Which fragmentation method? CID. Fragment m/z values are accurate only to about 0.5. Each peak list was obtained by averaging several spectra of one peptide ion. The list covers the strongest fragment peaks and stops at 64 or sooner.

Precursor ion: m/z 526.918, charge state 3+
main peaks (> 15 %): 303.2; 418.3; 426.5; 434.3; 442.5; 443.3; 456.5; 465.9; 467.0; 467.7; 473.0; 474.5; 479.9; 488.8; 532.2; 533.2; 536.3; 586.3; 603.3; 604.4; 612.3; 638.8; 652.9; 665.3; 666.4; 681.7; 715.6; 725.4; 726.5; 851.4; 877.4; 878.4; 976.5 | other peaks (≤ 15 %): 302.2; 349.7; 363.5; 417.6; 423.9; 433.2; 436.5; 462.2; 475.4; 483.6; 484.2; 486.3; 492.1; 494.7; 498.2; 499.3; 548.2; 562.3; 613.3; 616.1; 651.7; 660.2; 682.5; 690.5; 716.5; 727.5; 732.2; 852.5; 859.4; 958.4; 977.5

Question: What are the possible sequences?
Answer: {"QLLEYDDVANDQR": "99%"}

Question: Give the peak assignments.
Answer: {"y(2)": 303.2, "y(3)": 418.3, "y(8)^2": 467.0, "b(4)": 484.2, "b(8)^2": 488.8, "y(4)": 532.2, "y(4) 13C": 533.2, "y(9)^2": 548.2, "y(5)-NH3": 586.3, "y(5)": 603.3, "y(5) 13C": 604.4, "b(11)^2": 638.8, "b(7)-H2O": 859.4, "b(7)": 877.4, "b(7) 13C": 878.4, "b(8)": 976.5, "b(8) 13C": 977.5}

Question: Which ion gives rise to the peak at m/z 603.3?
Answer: Peak at m/z 603.3, assigned y(5): the last 5 residues (ANDQR), charge 1+.

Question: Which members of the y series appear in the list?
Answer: y2, y3, y4, y5, y8 and y9.

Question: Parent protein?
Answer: Protein translocase subunit SecA (secA, P10408), residues 644 to 656.

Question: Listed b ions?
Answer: b4, b7, b8 and b11.